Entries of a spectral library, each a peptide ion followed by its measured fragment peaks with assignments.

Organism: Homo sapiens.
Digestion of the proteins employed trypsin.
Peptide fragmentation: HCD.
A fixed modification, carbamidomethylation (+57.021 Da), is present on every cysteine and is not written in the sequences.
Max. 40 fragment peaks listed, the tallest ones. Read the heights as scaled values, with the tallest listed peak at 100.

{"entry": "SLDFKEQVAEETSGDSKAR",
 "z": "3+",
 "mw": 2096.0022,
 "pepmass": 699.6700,
 "peakList": [[102.056,19,"imm E"],[120.081,36,"imm F"],[129.103,100],[136.076,25],[147.113,21],[173.129,61,"a2+"],[175.119,34,"y1+"],[191.118,7],[201.124,31,"b2+"],[219.113,11],[254.150,8],[316.151,17,"b3+"],[360.687,12,"b6++"],[411.210,22,"y8++"],[461.284,13,"y4+"],[567.795,19],[572.228,7],[574.289,7,"b10++"],[575.773,17,"y11++"],[625.804,7],[633.334,21,"y6+"],[676.831,30],[677.659,13],[677.999,21],[689.839,30],[691.353,7],[693.673,18,"precursor-H2O+++"],[693.948,7],[720.362,37,"b6+"],[754.364,8],[817.909,7,"y15++"],[821.413,33,"y8+"],[848.418,19,"b7+"],[880.392,22],[934.506,13],[948.953,26,"y17++"],[1018.522,14,"b9+"],[1079.496,17,"y10+"],[1102.633,7],[1150.539,15,"y11+"]]}
Confidence: 90%

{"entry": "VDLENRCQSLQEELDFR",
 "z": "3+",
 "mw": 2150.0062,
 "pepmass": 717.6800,
 "peakList": [[101.072,19,"imm Q"],[102.055,17,"imm E"],[110.072,14],[115.087,32],[120.081,94,"imm F"],[129.102,68],[136.076,59],[169.097,14],[175.119,60,"y1+"],[185.165,17],[187.108,42,"a2+"],[201.124,29,"internal-SL"],[215.103,28,"b2+"],[219.149,14],[272.172,96],[322.188,100,"y2+"],[437.215,17,"y3+"],[550.299,18,"y4+"],[679.337,38,"y5+"],[710.708,13],[745.043,13],[748.377,35],[797.916,37],[808.379,63,"y6+"],[826.392,18],[847.899,51,"y13++"],[850.447,13],[900.483,36],[912.425,13,"y14++"],[913.419,13],[919.423,14,"y7-NH3+"],[936.441,55,"y7+"],[945.001,15],[949.437,15],[954.403,16],[968.969,66,"y15++"],[1026.473,31,"y16++"],[1102.497,16,"b9+"],[1215.578,13,"b10+"],[1699.652,13]]}
Confidence: 99%

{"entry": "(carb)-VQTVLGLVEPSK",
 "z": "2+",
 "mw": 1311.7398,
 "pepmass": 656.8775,
 "peakList": [[147.113,10,"y1+"],[157.097,9],[173.056,11],[181.097,9],[201.123,8,"internal-TV"],[212.103,13],[215.139,10],[228.134,13],[235.107,14],[271.140,20,"b2+"],[288.084,11],[311.171,17],[331.197,73,"y3+"],[354.176,77,"b3-H2O+"],[372.187,28,"b3+"],[442.229,22,"y4-H2O+"],[453.245,67,"b4-H2O+"],[460.238,18,"y4+"],[471.257,16,"b4+"],[523.262,16],[559.304,14,"y5+"],[576.834,9,"y11-H2O++"],[578.307,12],[641.362,10,"b6+"],[672.392,12,"y6+"],[673.391,13],[701.434,16],[729.413,65,"y7+"],[750.388,14],[814.510,13],[820.458,8],[842.498,100,"y8+"],[861.487,9],[921.512,10],[927.600,27],[932.522,11],[941.568,18,"y9+"],[1031.561,14],[1042.610,30,"y10+"],[1120.582,9]]}
Confidence: 99%

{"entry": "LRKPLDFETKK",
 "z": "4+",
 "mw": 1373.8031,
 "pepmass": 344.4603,
 "peakList": [[120.082,95,"imm F"],[129.103,100,"y1-H2O+"],[130.087,25,"y1-NH3+"],[147.114,31,"y1+"],[150.989,24],[179.627,17,"y3-H2O++"],[183.151,18,"internal-PL-CO"],[188.633,91,"y3++"],[211.146,12,"internal-PL"],[230.151,29,"internal-TK"],[235.109,41],[253.168,42,"b2-NH3+"],[270.194,28,"b2+"],[275.210,22,"y2+"],[284.977,19],[285.206,24,"internal-RK"],[290.720,62],[302.987,34],[326.174,18,"internal-PLD"],[326.517,21,"y8+++"],[326.690,21,"y5++"],[339.229,14],[339.958,35,"precursor-H2O++++"],[340.207,42,"precursor-NH3++++"],[348.234,26],[362.232,46,"b6++"],[376.258,44,"y3+"],[384.203,16,"y6++"],[398.290,67,"b3+"],[416.246,16],[421.769,49],[435.766,39,"b7++"],[487.291,22,"y4-H2O+"],[500.288,19,"b8++"],[505.302,20,"y4+"],[608.431,14,"b5+"],[652.372,14,"y5+"],[705.443,12,"b6-H2O+"],[723.456,20,"b6+"],[767.397,19,"y6+"]]}
Confidence: 99%